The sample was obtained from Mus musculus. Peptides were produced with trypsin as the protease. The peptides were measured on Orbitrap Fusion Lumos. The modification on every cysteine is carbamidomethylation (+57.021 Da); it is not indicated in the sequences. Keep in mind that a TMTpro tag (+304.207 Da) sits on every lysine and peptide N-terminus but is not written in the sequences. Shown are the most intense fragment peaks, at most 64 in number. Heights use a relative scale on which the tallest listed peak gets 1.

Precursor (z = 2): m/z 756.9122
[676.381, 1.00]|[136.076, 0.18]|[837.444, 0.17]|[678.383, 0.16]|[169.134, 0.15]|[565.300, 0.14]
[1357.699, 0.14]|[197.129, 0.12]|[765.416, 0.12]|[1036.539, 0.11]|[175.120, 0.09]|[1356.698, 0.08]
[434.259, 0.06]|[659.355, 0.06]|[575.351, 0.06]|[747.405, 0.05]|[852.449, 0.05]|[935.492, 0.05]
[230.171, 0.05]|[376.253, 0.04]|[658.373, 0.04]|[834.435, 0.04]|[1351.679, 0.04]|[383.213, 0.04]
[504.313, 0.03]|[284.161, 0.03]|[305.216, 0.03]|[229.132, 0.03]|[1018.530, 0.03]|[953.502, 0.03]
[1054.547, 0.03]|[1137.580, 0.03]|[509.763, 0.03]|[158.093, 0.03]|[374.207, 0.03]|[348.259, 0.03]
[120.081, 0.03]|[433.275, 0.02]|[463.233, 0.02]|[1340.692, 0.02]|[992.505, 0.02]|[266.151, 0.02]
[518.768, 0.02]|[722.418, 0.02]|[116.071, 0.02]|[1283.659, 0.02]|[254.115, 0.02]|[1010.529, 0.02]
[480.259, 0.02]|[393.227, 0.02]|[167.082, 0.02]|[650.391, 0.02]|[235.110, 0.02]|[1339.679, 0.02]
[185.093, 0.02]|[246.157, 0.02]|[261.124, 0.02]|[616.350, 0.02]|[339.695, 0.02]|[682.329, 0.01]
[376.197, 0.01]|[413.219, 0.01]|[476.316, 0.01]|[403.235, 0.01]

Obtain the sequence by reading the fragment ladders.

The precursor's neutral mass is 1511.810 Da, given m/z 756.9122 and charge 2+.

Start at 19.018 (water plus a proton) and follow the y series from the C-terminus:
y1 175.120: +156.102 = R
y2 246.157: +71.037 = A
y3 393.227: +147.070 = F
y4 480.259: +87.032 = S
y6 676.381: +196.122 = tentatively P + V, order unknown
y 1137.580: +461.199 = a gap (residues unknown)
MH+ minus the last y ion: 375.24 = A with the terminal +304.21

b-ion series, N-terminus onward, starting at 1.007 (a proton):
b1 376.253: +375.246 = A with the terminal +304.21
b2 433.275: +57.022 = G
b3 504.313: +71.038 = A
b4 575.351: +71.038 = A
b5 722.418: +147.067 = F
b6 837.444: +115.026 = D

That gives AGAAFD[gap 196.122]SFAR; these steps do not settle the rest.

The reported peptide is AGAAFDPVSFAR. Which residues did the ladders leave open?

- PV: calculated 196.121, observed 196.122
The peptide's calculated mass is 1511.806 Da.

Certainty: very high
Assigned peaks: immonium F at 120.08 | y(1)-17 at 158.09 | int PV-28 at 169.13 | y(1) at 175.12 | int PV at 197.13 | y(2)-17 at 229.13 | int SF at 235.11 | y(2) at 246.16 | int PVS-18 at 266.15 | int PVS at 284.16 | whole tag at 305.22 | a(1) at 348.26 | y(3)-17 at 376.20 | b(1) at 376.25 | y(3) at 393.23 | b(2) at 433.28 | y(4)-17 at 463.23 | a(3) at 476.32 | y(4) at 480.26 | b(3) at 504.31 | b(4) at 575.35 | y(6)-18 at 658.37 | y(6)-17 at 659.36 | y(6) at 676.38 | b(5) at 722.42 | b(6) at 837.44 | y(11) at 1137.58